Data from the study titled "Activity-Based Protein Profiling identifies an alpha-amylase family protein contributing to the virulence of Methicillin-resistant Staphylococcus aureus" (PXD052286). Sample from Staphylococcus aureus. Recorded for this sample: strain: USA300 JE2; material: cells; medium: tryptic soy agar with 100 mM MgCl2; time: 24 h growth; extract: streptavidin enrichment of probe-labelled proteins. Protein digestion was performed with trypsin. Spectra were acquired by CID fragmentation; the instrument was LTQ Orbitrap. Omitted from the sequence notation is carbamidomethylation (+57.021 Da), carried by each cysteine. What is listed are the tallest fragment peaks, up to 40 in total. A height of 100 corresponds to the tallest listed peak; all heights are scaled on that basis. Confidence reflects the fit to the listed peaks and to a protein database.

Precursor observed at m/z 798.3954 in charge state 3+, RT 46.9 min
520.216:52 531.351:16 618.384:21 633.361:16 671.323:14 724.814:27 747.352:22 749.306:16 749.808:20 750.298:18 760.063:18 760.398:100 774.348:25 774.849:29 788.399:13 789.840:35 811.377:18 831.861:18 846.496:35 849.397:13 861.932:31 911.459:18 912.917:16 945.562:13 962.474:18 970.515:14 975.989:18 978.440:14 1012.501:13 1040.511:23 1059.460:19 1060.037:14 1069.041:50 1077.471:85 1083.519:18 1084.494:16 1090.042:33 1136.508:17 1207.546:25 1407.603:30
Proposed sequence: DVVEEVFDDRDEVDLSTALVK [0.99]
Modified residues: none | Molecular formula: C103H165N25O40 | Bonds covered: 11 of 20 | Observed mass: 2392.164 Da | Order taken from the database: D1-V2, D8-E12, T17-K21
Ions assigned: y5 531.351 | y6 618.384 | y8 846.496 | y9 945.562 | y14^2 788.399 | y15^2 861.932 | y16^2 911.459 | y17^2 975.989 | y18^2 1040.511 | y19^2 1090.042 | b6 671.323 | b12^2 724.814 | b13^2 774.348 | b14^2 831.861 | b13^2 iso1 774.849